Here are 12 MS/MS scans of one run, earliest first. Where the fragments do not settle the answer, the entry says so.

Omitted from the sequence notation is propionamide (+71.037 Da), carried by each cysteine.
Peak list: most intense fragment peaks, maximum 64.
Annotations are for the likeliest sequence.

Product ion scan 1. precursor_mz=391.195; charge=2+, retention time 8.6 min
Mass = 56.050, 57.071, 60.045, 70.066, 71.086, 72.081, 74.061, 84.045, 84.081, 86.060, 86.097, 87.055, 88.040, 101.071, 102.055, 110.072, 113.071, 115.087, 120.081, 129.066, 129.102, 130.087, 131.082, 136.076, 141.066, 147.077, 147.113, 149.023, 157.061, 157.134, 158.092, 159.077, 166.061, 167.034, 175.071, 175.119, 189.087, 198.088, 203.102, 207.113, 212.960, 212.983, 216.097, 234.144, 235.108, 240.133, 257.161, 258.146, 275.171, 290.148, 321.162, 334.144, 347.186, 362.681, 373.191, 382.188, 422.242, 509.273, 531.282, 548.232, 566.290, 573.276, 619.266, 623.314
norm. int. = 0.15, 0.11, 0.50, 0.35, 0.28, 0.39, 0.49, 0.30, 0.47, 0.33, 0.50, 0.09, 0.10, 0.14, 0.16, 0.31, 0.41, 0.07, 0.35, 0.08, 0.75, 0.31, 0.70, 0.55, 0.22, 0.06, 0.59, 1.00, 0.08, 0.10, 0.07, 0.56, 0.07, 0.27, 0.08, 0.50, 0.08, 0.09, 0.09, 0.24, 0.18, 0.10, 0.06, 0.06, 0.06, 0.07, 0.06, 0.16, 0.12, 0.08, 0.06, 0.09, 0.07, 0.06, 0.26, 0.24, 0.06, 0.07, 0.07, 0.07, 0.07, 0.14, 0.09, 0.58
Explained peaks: y1 +K (147.11); y2 +Q (275.17); y3 +F (422.24); y4 +S (509.27); y5 +G (566.29); y6 +G (623.31); y7^2 +T (362.68); b2 +GT (159.08); b3 +G (216.10); y1-H2O (129.10); y1-NH3 (130.09); y2-H2O (257.16); y2-NH3 (258.15); b2-H2O (141.07); b3-H2O (198.09); a2 (131.08); precursor-H2O^2 (382.19); S immonium (60.05); T immonium (74.06); Q-NH3 immonium (84.05); K-NH3 immonium (84.08); Q immonium (101.07); F immonium (120.08)
Best hit: GTGGSFQK
Probability correct: 0.99
Modifications: none | Calculated monoisotopic mass: 780.3766 Da | Share of listed intensity explained: 47% | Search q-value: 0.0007 | Organism: Bos taurus | Neutral mass: 780.375 Da | Order not fixed by the main ion series: none

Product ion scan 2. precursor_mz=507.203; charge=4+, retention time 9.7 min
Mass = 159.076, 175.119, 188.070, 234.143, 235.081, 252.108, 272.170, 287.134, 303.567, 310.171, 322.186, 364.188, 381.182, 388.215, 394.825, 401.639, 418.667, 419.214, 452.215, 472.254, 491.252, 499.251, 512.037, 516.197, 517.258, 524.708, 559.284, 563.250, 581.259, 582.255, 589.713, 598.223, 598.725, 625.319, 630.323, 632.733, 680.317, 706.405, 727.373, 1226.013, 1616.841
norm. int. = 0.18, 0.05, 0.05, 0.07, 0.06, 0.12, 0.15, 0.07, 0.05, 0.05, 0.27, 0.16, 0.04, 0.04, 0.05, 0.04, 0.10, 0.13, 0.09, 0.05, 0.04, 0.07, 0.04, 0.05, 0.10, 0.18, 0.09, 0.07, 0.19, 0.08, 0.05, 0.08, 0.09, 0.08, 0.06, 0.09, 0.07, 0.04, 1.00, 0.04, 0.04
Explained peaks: y2 +SK (234.14); y3 +M[Oxidation] (381.18); y4 +A (452.22); y5 +E (581.26); b2 +NH (252.11); b8^2 (418.67); b10^2 +PD (524.71); b11^2 +M[Oxidation] (598.22); y4-CH4SO (388.22); y5-CH4SO (517.26); y5-H2O (563.25); b2-NH3 (235.08); b10-NH3^2 (516.20); b11-NH3^2 (589.71); b12-H2O^2 (632.73); b11^2 M+1 (598.73)
Best hit: NHGESSHSPDM[Oxidation]SYEAM[Oxidation]SK
Probability correct: 0.90
Modifications: oxidation on M11 and oxidation on M16 | Calculated monoisotopic mass: 2024.7840 Da | Share of listed intensity explained: 32% | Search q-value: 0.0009 | Organism: Bos taurus | Neutral mass: 2024.783 Da | Order not fixed by the main ion series: N1-H2, G3-S8, P9-D10, S12-Y13, S17-K18
Apparently also in the isolation window: SAQPASAEPR, charge 2, m/z 507.25; its peaks: b2 (159.08); y1 (175.12); y2 (272.17); b3 (287.13); y5 (559.28); y6 (630.32); y7 (727.37)

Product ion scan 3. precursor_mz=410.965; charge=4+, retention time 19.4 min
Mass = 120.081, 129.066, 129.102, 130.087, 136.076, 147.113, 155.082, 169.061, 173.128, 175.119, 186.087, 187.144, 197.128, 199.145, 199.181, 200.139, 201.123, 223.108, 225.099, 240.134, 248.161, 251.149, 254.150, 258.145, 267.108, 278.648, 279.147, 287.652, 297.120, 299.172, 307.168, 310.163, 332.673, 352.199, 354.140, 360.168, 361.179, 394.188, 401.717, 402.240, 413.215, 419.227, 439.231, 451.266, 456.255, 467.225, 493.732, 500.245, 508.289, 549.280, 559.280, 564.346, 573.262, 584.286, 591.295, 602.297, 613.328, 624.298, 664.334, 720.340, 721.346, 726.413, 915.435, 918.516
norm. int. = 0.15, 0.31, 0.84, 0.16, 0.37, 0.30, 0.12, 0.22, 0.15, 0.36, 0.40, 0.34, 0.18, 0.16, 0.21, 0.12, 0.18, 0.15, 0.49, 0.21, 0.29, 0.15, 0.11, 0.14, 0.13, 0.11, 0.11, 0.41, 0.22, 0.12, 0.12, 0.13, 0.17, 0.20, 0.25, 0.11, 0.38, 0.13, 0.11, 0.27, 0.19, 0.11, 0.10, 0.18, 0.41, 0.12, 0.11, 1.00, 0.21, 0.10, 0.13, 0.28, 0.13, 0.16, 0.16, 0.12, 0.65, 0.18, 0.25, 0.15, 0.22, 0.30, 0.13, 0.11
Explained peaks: y1 +K (147.11); y3 +HE (413.22); y4 +S (500.25); y5 +I (613.33); y5^2 (307.17); y6 +I (726.41); y8^2 +GQ (456.26); b3 +TIH (352.20); b4 +S (439.23); b5 +Y (602.30); b7^2 +QG (394.19); b8 +Q (915.44); y1-H2O (129.10); y1-NH3 (130.09); y2-H2O (258.15); y7-NH3^2 (419.23); b2-H2O (197.13); b5-H2O (584.29); a2 (187.14); int GQI (299.17); int SHE (354.14); int IISH (451.27); int ISHE (467.23); Y immonium (136.08)
Best hit: TIHSYQGQIISHEK
Probability correct: 0.99
Modifications: none | Calculated monoisotopic mass: 1639.8318 Da | Share of listed intensity explained: 45% | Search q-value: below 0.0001 | Neutral mass: 1639.831 Da | Order not fixed by the main ion series: T1-H3, H12-E13

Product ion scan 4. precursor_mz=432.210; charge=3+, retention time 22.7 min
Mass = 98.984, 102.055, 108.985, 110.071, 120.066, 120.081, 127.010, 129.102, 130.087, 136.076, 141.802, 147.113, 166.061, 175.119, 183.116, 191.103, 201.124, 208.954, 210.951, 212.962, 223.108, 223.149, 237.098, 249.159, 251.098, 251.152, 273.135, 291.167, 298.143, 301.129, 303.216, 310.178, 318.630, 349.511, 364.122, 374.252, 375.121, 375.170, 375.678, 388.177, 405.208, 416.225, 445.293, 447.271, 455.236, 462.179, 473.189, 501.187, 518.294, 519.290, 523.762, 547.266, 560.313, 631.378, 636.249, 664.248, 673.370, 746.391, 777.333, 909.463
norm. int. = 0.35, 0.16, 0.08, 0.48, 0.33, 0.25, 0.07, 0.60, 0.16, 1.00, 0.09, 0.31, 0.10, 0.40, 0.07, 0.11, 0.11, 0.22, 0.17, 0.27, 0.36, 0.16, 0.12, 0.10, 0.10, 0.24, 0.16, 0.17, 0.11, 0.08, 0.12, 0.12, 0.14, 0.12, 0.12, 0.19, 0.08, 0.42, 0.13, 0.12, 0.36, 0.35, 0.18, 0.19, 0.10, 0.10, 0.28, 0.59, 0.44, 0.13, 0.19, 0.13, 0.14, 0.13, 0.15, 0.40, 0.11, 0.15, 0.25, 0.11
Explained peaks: y1 +K (147.11); y3 +GS (291.17); y4 +N (405.21); y5 +L (518.29); y6 +I (631.38); y9^2 +DHY (523.76); b3 +[Gln->pyro-Glu]-QHD (364.12); b4 +H (501.19); b4^2 (251.10); b5 +Y (664.25); b6 +I (777.33); y1-H2O (129.10); y1-NH3 (130.09); a4 (473.19); a5 (636.25); H immonium (110.07); Y immonium (136.08)
Best hit: [Gln->pyro-Glu]-QHDHYILNGSK
Probability correct: 0.99
Modifications: cyclisation to pyroglutamate on the N-terminus | Calculated monoisotopic mass: 1293.6102 Da | Share of listed intensity explained: 44% | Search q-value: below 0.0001 | Organism: Bos taurus | Neutral mass: 1293.608 Da | Order not fixed by the main ion series: Q1-H2, G9-S10

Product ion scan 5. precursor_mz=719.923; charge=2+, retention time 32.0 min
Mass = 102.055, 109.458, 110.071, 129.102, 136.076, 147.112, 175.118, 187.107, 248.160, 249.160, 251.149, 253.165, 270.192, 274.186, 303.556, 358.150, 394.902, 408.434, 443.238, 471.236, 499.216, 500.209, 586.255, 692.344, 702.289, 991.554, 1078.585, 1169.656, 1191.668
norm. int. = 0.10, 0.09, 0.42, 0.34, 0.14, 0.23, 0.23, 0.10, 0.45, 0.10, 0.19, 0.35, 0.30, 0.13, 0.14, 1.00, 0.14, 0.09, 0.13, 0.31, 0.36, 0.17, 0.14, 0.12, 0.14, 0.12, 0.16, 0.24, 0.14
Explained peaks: y1 +K (147.11); y2 +T (248.16); y12 (1169.66); b2 +LR (270.19); b10 (991.55); b11 +S (1078.59); b12 +I (1191.67); y1-H2O (129.10); b2-NH3 (253.17)
Best hit: LRPPLSGAQASITK
Probability correct: 0.90
Modifications: none | Calculated monoisotopic mass: 1437.8304 Da | Share of listed intensity explained: 35% | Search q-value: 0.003 | Organism: Bos taurus | Neutral mass: 1437.831 Da | Order not fixed by the main ion series: L1-R2, P3-A10

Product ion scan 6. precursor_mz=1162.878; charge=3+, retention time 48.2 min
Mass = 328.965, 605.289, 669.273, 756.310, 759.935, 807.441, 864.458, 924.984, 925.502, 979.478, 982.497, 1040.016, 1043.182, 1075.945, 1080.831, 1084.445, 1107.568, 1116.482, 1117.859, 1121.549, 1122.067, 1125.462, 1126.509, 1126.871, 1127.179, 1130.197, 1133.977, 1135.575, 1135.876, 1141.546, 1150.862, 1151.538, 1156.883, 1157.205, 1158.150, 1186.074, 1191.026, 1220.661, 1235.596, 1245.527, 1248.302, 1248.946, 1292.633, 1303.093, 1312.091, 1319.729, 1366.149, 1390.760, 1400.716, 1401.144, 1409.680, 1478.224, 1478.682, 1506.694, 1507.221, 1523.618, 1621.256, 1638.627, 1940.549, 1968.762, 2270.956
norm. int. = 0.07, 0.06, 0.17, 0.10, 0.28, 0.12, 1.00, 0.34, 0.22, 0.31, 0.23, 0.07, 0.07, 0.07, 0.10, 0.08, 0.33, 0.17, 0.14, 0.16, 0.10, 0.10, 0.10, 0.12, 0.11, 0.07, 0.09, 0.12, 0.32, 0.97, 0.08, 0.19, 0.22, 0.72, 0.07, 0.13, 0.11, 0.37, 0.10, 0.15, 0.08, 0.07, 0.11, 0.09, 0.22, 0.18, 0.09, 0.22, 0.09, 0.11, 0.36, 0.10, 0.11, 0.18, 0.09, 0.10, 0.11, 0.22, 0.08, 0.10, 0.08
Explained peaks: y7 (807.44); y8 +G (864.46); y9 +D (979.48); y10 +K (1107.57); y11 +L (1220.66); y12 +V (1319.73); y13 +A (1390.76); y14^2 +K (759.94); y17^2 +SQD (924.98); y18^2 +D (982.50); y19^2 +D (1040.02); y20^2 +Y (1121.55); y21^2 +E (1186.07); y22^2 +V (1235.60); y23^2 +N (1292.63); y24^2 +F (1366.15); y25^2 +S (1409.68); y26^2 +H (1478.22); y27^2 +G (1506.69); b6 (669.27); b7 +S (756.31); b10 +FNV (1116.48); b11 +E (1245.53); b13 +YD (1523.62); b14 +D (1638.63); b17 +SQD (1968.76); b19^2 +KA (1084.45); b20^2 +V (1133.98); b23^2 +LKD (1312.09); y25-NH3^2 (1401.14); b19-NH3^2 (1075.95); b20-NH3^2 (1125.46); b23-H2O^2 (1303.09); precursor-CH4SO^3 (1141.55); precursor-H2O^3 (1156.88); precursor-NH3^3 (1157.21)
Best hit: M[Oxidation]VNNGHSFNVEYDDSQDKAVLKDGPLTGTYR
Probability correct: 0.99
Modifications: oxidation on M1 | Calculated monoisotopic mass: 3485.6158 Da | Share of listed intensity explained: 75% | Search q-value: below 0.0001 | Organism: Bos taurus | Neutral mass: 3485.612 Da | Order not fixed by the main ion series: M1-N4, S15-D17, P25-R31

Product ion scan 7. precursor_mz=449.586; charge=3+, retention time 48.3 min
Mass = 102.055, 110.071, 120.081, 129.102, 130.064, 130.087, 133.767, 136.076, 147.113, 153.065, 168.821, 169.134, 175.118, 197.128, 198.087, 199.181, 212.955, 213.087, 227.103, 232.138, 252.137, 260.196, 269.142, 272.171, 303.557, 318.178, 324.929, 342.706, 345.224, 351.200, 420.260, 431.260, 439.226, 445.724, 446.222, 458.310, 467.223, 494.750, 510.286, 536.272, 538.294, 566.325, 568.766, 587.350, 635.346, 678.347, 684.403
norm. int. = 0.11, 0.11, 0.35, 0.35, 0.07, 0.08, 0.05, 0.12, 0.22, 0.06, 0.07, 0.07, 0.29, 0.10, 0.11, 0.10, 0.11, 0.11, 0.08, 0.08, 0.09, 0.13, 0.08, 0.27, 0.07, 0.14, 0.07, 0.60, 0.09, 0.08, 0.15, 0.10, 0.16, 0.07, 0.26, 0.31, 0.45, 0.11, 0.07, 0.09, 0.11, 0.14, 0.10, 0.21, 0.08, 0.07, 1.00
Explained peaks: y1 +R (175.12); y4 +GLI (458.31); y5 +E (587.35); y6 +P (684.40); y6^2 (342.71); y11^2 (566.33); b6 (467.22); b3-H2O (198.09); a6 (439.23); int PV-CO (169.13); int PV (197.13); int PE (227.10); int PGPV (351.20); E immonium (102.06)
Best hit: GSAPPGPVPEGLIR
Probability correct: 0.90
Modifications: none | Calculated monoisotopic mass: 1345.7354 Da | Share of listed intensity explained: 48% | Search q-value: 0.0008 | Neutral mass: 1345.736 Da | Order not fixed by the main ion series: G1-A3, P4-G6, P7-V8, G11-I13

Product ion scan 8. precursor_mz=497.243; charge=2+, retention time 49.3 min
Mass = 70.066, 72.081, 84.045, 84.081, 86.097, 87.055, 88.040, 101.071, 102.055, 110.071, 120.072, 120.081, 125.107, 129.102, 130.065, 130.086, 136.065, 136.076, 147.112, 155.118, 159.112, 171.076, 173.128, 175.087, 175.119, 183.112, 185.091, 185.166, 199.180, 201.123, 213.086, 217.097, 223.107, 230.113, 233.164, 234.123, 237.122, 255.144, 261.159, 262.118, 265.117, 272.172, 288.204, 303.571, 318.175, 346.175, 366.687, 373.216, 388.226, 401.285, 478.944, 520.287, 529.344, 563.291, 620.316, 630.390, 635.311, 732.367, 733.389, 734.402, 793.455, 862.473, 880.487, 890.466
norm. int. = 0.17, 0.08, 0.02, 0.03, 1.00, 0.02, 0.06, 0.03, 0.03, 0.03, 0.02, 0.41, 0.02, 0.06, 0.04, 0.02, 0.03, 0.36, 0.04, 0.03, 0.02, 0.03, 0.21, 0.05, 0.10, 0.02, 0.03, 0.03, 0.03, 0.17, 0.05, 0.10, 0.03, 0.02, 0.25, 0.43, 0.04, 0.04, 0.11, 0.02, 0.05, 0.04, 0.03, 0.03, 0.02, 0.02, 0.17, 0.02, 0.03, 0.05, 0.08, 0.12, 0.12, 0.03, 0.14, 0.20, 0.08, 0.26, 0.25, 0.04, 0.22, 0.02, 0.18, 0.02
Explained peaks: y1 +R (175.12); y2 +P (272.17); y3 +T (373.22); y4 +F (520.29); y5 +D (635.31); y6 +P (732.37); y6^2 (366.69); b2 +NF (262.12); y2-NH3 (255.14); a1 (87.06); a2 (234.12); int FTP (346.18); P immonium (70.07); D immonium (88.04); F immonium (120.08)
Best hit: NFPDFTPR
Probability correct: 0.99
Modifications: none | Calculated monoisotopic mass: 992.4716 Da | Share of listed intensity explained: 30% | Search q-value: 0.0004 | Organism: Bos taurus | Neutral mass: 992.471 Da | Order not fixed by the main ion series: N1-F2
Apparently also in the isolation window: LSYTQLLR, charge 2, m/z 497.29; its peaks: b2 (201.12); y2 (288.20); y3 (401.29); y4 (529.34); y5 (630.39); y6 (793.46); y7 (880.49)

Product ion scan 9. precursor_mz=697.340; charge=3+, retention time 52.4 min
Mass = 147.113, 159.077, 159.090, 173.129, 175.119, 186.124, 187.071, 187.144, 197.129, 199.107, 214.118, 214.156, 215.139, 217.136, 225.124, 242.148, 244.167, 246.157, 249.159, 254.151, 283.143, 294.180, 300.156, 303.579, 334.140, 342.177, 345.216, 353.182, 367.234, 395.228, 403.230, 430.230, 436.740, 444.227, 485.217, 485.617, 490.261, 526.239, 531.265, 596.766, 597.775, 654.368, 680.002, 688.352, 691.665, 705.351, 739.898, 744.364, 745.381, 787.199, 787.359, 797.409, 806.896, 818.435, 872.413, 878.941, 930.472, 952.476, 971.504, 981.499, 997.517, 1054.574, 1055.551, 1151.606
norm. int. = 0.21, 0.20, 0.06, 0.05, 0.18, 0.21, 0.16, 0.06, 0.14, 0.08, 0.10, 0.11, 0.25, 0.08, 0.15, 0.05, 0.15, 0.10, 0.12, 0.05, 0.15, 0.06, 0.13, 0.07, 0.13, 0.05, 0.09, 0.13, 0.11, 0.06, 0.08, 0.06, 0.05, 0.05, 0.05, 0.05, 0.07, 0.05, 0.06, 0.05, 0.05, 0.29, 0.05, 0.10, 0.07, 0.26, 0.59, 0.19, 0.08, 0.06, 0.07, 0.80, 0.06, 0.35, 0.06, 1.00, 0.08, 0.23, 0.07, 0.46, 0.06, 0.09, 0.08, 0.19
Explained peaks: y1 +R (175.12); y9 (1054.57); y11^2 +PR (654.37); y13^2 +GN (739.90); y14^2 +D (797.41); y15^2 +Y (878.94); y16^2 +F (952.48); b2 +DA (187.07); b3 +F (334.14); a2 (159.08); precursor-NH3^3 (691.67); int CAVV (444.23)
Best hit: DAFYDGNPRPEPCAVVLR
Probability correct: 0.90
Modifications: only the fixed ones | Calculated monoisotopic mass: 2089.0051 Da | Share of listed intensity explained: 40% | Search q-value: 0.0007 | Organism: Bos taurus | Neutral mass: 2088.998 Da | Order not fixed by the main ion series: D1-A2, G6-N7, P8-R9, P10-L17
Apparently also in the isolation window: ELGLYLNTSGQAK, charge 2, m/z 697.37; its peaks: y1 (147.11); b3 (300.16); y4 (403.23); y5 (490.26); y7 (705.35); y8 (818.44); y9 (981.50); y11 (1151.61)

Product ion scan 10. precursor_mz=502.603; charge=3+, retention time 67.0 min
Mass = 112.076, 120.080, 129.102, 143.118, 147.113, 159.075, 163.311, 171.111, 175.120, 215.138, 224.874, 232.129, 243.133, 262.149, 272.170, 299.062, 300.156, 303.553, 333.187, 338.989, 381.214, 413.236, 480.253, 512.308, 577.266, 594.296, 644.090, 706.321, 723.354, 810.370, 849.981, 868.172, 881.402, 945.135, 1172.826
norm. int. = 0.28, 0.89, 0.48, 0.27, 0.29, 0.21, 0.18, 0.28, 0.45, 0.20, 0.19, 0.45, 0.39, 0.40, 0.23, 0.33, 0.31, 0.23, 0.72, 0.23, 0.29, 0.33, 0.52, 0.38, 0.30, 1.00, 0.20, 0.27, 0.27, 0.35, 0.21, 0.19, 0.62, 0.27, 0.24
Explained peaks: y1 +R (175.12); y2 +S (262.15); y3 +A (333.19); y4 +F (480.25); y5 +N (594.30); y7 +SE (810.37); y8 +A (881.40); b5 (512.31); y5-NH3 (577.27); y6-NH3 (706.32); b4-H2O (381.21); a2 (129.10); int GL-CO (143.12); int AS (159.08); int GL (171.11); int LE-CO (215.14); int LE (243.13); int GLE (300.16); int GLEL (413.24); F immonium (120.08)
Best hit: VGLELIASENFASR
Probability correct: 0.99
Modifications: none | Calculated monoisotopic mass: 1504.7886 Da | Share of listed intensity explained: 70% | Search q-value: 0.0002 | Organism: Bos taurus | Neutral mass: 1504.787 Da | Order not fixed by the main ion series: V1-L5, S8-E9

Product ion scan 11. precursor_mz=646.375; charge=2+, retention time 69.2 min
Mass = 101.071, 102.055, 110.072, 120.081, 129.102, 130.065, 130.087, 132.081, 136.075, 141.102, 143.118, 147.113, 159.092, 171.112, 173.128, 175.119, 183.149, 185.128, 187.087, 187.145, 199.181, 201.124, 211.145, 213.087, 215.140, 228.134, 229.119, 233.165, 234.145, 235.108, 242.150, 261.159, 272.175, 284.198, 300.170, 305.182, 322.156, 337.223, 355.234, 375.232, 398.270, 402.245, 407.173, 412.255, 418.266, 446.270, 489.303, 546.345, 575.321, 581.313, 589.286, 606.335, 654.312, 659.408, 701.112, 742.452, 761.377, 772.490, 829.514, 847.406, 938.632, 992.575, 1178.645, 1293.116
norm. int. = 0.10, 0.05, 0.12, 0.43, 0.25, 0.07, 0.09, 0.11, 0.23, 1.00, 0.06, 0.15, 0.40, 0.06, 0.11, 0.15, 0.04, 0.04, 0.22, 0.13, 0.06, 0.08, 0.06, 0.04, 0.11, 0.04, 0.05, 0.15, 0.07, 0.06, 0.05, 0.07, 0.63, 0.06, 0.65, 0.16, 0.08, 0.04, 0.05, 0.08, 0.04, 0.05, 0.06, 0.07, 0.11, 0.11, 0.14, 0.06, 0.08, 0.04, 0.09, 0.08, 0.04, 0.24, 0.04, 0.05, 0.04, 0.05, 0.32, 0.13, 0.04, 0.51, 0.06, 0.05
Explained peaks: y1 +K (147.11); y2 +S (234.15); y3 +A (305.18); y4 +I (418.27); y5 +A (489.30); y7 +GL (659.41); y8 +I (772.49); y9 +G (829.51); y10 +Y (992.58); y11 +W (1178.65); b2 +IW (300.17); y1-H2O (129.10); y1-NH3 (130.09); y11-NH3^2 (581.31); a2 (272.18); int GI-CO (143.12); int GI (171.11); int LA (185.13); int GIG (228.13); int GLA (242.15); int IGL (284.20); int IGLA (355.23); int WYG (407.17); Y immonium (136.08); W immonium (159.09)
Best hit: IWYGIGLAIASK
Probability correct: 0.99
Modifications: none | Calculated monoisotopic mass: 1290.7336 Da | Share of listed intensity explained: 51% | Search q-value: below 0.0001 | Organism: Bos taurus | Neutral mass: 1290.735 Da | Order not fixed by the main ion series: G6-L7

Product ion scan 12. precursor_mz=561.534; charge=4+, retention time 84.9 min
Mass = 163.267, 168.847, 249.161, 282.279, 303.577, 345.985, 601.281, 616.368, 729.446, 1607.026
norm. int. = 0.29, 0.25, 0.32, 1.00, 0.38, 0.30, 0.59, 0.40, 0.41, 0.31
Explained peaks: y5 (616.37); y6 +I (729.45); b5 (601.28)
Best hit: KLEDDFDEYIM[Oxidation]VIENIIK
Probability correct: 0.60
Neutral mass: 2242.107 Da

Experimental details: Origin (species): Bos taurus. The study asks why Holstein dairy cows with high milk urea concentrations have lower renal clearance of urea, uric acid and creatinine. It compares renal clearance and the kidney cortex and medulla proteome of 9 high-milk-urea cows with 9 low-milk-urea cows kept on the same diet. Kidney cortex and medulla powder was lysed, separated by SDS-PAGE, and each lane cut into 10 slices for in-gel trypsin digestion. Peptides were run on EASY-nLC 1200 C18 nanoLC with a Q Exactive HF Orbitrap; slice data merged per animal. Conditions of this sample: strain: German Holstein; material: kidney cortex and medulla; medium: total mixed ration, 15% crude protein. Peptides were produced with trypsin as the protease. Source instrument: Q Exactive HF.